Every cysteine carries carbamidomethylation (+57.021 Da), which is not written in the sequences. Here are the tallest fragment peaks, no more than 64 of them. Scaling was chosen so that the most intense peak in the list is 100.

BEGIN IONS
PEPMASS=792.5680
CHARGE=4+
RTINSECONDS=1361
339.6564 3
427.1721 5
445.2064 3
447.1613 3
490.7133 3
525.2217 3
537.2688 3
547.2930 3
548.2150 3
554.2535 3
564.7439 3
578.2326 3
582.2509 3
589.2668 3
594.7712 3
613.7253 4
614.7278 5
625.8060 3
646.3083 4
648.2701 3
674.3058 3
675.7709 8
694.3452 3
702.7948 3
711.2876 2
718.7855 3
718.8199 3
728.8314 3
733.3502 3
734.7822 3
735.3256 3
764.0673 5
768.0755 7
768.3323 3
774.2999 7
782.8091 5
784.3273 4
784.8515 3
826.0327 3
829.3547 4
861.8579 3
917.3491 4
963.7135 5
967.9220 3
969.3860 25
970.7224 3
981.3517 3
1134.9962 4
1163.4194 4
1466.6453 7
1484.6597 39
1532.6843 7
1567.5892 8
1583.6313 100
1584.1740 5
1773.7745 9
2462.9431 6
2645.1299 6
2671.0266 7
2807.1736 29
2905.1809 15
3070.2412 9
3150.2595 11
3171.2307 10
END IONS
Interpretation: DFYAAHPS(ph)ADAANGS(ph)NEDRGEVADEDKR
Probability correct: 75%
Alternatives: DFY(ph)AAHPSADAANGS(ph)NEDRGEVADEDKR, 10%; anything else, 15%
Too few site-determining ions to place the modification firmly.
Species: Homo sapiens
Labelled peaks (top candidate):
547.2930,y4+
733.3502,y6+
1532.6843,y13+
2462.9431,y22+
2671.0266,y24+
2905.1809,y26+
613.7253,b11++
734.7822,b14++
917.3491,b25+++
2807.1736,y26-H3PO4+
784.3273,b7-H2O+
564.7439,b11-H3PO4++
768.0755,prec-H3PO4++++
768.3323,prec-H3PO4++++ 13C

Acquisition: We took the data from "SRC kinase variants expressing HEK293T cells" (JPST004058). Sample origin: Homo sapiens. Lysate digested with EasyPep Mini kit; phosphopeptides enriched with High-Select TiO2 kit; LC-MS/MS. Sample conditions: strain: HEK293T; material: cell lysate; extract: TiO2 phosphopeptide enrichment. The digesting enzyme was trypsin.